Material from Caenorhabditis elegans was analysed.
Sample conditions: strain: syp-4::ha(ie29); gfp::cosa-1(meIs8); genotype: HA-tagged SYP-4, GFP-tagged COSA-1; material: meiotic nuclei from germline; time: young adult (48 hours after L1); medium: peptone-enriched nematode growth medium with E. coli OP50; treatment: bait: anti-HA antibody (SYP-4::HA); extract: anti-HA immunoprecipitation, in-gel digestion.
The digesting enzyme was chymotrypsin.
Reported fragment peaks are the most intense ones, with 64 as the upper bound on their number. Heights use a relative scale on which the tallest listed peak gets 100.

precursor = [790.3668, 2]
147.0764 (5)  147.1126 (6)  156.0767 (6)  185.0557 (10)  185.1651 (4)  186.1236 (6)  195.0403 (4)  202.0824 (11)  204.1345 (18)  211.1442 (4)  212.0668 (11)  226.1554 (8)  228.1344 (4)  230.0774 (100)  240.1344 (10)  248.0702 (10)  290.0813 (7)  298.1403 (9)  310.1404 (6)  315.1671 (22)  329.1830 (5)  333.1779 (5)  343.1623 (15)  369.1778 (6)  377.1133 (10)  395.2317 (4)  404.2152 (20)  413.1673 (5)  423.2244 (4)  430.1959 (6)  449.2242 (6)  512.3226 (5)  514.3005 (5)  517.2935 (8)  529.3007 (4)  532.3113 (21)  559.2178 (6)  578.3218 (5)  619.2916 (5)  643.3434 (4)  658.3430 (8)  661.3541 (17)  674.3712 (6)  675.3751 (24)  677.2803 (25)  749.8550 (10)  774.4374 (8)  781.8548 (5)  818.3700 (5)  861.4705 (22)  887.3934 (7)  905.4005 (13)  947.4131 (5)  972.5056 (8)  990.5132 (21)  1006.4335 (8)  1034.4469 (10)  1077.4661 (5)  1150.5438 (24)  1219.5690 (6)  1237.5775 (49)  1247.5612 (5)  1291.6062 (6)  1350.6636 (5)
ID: DNISC[Carbamidomethyl]ESLEKAEGK
Confidence: 99%
Molecular formula: C63H106N18O27S; Precursor mass error: -0.3 ppm; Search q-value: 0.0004; Protein: Protein LSM14 homolog car-1 (car-1, Q9XW17); Organism: Caenorhabditis elegans; Precursor neutral mass: 1578.719 Da; Cleavage: one end was not made by the enzyme; Residues the ladder does not order: D1-N2
Peak annotations: 147.1126 = y1+, 186.1236 = y2-H2O+, 202.0824 = a2+, 204.1345 = y2+, 212.0668 = b2-H2O+, 228.1344 = int(NI), 230.0774 = b2+, 248.0702 = int(SC[Carbamidomethyl]), 290.0813 = int(C[Carbamidomethyl]E), 315.1671 = a3+, 329.1830 = int(EKA), 333.1779 = y3+, 343.1623 = b3+, 377.1133 = int(SC[Carbamidomethyl]E), 404.2152 = y4+, 413.1673 = b4-NH3+, 430.1959 = b4+, 514.3005 = y5-H2O+, 532.3113 = y5+, 619.2916 = y11++, 643.3434 = y6-H2O+, 661.3541 = y6+, 774.4374 = y7+, 781.8548 = precursor-NH3++, 861.4705 = y8+, 972.5056 = y9-H2O+, 990.5132 = y9+, 1150.5438 = y10+, 1219.5690 = y11-H2O+, 1237.5775 = y11+, 1247.5612 = b11+, 1350.6636 = y12+